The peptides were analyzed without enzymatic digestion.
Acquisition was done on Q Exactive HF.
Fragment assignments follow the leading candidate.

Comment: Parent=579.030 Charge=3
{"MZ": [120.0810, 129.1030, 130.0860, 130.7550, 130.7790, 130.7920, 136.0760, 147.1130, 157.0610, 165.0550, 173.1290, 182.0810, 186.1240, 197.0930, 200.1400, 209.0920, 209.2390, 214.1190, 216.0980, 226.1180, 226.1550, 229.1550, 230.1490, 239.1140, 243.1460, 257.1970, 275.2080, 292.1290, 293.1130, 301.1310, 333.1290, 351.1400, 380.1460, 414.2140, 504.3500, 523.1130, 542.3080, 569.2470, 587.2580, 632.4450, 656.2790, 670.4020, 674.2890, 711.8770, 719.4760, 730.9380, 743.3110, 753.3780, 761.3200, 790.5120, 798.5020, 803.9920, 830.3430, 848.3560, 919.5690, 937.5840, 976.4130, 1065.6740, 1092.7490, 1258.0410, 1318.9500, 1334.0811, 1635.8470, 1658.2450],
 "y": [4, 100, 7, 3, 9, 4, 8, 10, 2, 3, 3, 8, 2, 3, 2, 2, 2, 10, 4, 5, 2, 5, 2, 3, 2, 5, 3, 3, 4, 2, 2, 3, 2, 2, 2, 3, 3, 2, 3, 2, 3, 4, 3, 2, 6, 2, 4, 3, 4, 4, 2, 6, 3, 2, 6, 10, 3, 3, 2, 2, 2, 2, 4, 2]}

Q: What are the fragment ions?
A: immonium F (120.0810); y(1)-H2O (129.1030); y(1)-NH3 (130.0860); y(1) (147.1130); b(2)-NH3 (226.1180); b(2) (243.1460); y(2)-H2O (257.1970); y(2) (275.2080); internal-NWL (414.2140); y(4) (504.3500); b(4) (542.3080); y(5) (632.4450); b(5) (670.4020); y(6) (719.4760); b(12)++ (730.9380); y(7) (790.5120); b(6) (798.5020); y(13)++ (803.9920); y(8)-H2O (919.5690); y(8) (937.5840); y(9) (1065.6740)

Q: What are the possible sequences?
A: KNWLKKFASKTKKK (prob. 0.99)

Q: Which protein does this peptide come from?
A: Putative ribosome-binding factor A, mitochondrial (RBFA, Q8N0V3), residues 42 to 55.

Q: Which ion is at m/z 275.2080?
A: The ion at m/z 275.2080 is y(2), corresponding to the last 2 residues (KK), charge 1+.

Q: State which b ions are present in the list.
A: b2, b4, b5, b6 and b12.

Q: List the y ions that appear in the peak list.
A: y1, y2, y4, y5, y6, y7, y8, y9 and y13.